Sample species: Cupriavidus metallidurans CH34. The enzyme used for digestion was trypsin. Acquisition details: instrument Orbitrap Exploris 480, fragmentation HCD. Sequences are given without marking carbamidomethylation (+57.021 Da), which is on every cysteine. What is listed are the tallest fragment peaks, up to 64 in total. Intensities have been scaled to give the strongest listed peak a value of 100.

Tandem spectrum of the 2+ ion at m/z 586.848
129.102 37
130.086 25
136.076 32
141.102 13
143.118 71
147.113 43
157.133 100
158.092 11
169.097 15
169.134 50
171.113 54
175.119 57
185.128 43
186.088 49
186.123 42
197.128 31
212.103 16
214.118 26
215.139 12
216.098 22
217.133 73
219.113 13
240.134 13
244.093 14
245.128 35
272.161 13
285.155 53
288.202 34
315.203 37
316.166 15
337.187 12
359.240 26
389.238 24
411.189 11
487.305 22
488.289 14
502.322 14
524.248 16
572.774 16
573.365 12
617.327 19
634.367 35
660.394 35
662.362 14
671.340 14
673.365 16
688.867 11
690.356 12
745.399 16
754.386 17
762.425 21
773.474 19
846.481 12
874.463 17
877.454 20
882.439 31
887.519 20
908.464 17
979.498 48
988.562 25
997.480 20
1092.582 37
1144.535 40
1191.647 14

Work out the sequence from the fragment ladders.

Neutral mass 1171.681 Da (precursor m/z 586.848, 2+).

y series read C-terminus first; origin at water plus a proton (19.018):
y1 147.113: +128.095 = K
y3 389.238: +242.125 = a gap that fits E + L/I, or K + N (order open)
y4 502.322: +113.084 = L/I
y5 573.365: +71.043 = A
y6 660.394: +87.029 = S
y7 773.474: +113.080 = L/I
y8 887.519: +114.045 = N
y9 988.562: +101.043 = T
Mass difference, last y ion to MH+: 184.13 = a gap that fits A + L/I (order open)

These singly charged ions give only part of the sequence: <184.13>TNLSAL<242.125>K. Mass does not tell L from I, so L stands for either.

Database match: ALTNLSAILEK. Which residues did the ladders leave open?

Gap 184.13 -> AL (184.121)
Gap 242.125 -> LE (242.127)
Its calculated mass is 1171.681 Da, and the precursor gives 1171.681.

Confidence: 0.99
Peaks accounted for: 147.113 (y1), 389.238 (y3), 502.322 (y4), 573.365 (y5), 660.394 (y6), 773.474 (y7), 887.519 (y8), 988.562 (y9), 185.128 (b2), 129.102 (y1-H2O), 130.086 (y1-NH3), 157.133 (a2), 272.161 (int LSA)